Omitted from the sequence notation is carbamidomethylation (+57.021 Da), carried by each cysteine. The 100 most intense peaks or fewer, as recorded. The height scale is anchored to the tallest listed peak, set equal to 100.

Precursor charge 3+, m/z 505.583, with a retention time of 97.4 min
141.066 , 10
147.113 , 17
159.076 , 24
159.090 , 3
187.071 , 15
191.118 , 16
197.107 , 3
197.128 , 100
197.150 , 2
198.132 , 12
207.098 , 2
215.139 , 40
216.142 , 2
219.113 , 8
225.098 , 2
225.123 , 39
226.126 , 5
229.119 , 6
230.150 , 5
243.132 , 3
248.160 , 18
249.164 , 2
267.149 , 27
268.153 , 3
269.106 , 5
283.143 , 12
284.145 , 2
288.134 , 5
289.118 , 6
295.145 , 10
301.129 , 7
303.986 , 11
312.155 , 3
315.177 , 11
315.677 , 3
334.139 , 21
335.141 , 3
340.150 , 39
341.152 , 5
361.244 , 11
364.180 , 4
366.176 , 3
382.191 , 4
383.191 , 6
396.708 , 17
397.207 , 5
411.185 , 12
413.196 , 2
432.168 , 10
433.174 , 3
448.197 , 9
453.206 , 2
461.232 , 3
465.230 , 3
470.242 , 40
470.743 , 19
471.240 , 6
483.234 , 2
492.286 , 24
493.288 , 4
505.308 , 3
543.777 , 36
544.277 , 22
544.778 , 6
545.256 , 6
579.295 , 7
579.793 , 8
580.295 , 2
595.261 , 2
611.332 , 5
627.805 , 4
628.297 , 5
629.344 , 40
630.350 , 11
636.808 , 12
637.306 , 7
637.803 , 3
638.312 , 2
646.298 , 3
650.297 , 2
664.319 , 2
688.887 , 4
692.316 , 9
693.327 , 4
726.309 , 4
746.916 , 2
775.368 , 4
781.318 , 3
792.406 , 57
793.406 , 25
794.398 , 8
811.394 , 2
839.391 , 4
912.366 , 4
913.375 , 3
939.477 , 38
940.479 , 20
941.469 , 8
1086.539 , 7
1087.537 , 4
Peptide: ELDAFFYHMLTK [0.99]
Molecular formula: C72H103N15O19S
Intensity explained: 75%
From protein: Secretagogin (SCGN, A5PJN0)
Order not fixed by the main ion series: E1-L2
Fragment annotation:
| m/z | ion |
|---|---|
| 147.11 | y1 |
| 159.08 | internal DA-CO |
| 187.07 | internal DA |
| 191.12 | internal AF-CO |
| 215.14 | a2 |
| 216.14 | a2 isotope |
| 219.11 | internal AF |
| 225.12 | b2-H2O |
| 226.13 | b2-H2O isotope |
| 229.12 | internal LD |
| 230.15 | y2-H2O |
| 243.13 | b2 |
| 248.16 | y2 |
| 249.16 | y2 isotope |
| 267.15 | internal FF-CO |
| 268.15 | internal FF-CO isotope |
| 269.11 | internal HM |
| 295.15 | internal FF |
| 301.13 | internal YH |
| 315.18 | y5 2+ |
| 315.68 | y5 2+ isotope |
| 334.14 | internal DAF |
| 335.14 | internal DAF isotope |
| 340.15 | b3-H2O |
| 341.15 | b3-H2O isotope |
| 361.24 | y3 |
| 382.19 | internal HML |
| 396.71 | y6 2+ |
| 397.21 | y6 2+ isotope |
| 411.19 | b4-H2O |
| 432.17 | internal YHM |
| 433.17 | internal YHM isotope |
| 448.20 | internal FYH |
| 461.23 | y7-H2O 2+ |
| 470.24 | y7 2+ |
| 470.74 | y7 2+ isotope |
| 492.29 | y4 |
| 493.29 | y4 isotope |
| 543.78 | y8 2+ |
| 544.28 | y8 2+ isotope |
| 544.78 | y8 2+ 2nd isotope |
| 545.26 | internal YHML |
| 579.30 | y9 2+ |
| 579.79 | y9 2+ isotope |
| 580.30 | y9 2+ 2nd isotope |
| 611.33 | y5-H2O |
| 627.81 | y10-H2O 2+ |
| 628.30 | y10-NH3 2+ |
| 629.34 | y5 |
| 630.35 | y5 isotope |
| 636.81 | y10 2+ |
| 637.31 | y10 2+ isotope |
| 637.80 | y10 2+ 2nd isotope |
| 792.41 | y6 |
| 793.41 | y6 isotope |
| 939.48 | y7 |
| 940.48 | y7 isotope |
| 1086.54 | y8 |
| 1087.54 | y8 isotope |

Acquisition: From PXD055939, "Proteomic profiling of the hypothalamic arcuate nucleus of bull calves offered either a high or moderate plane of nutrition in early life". The sample comes from Bos taurus. Sample details: material: hypothalamic arcuate nucleus. Peptides were generated by digestion with trypsin. Instrument and fragmentation method: Q Exactive HF, HCD.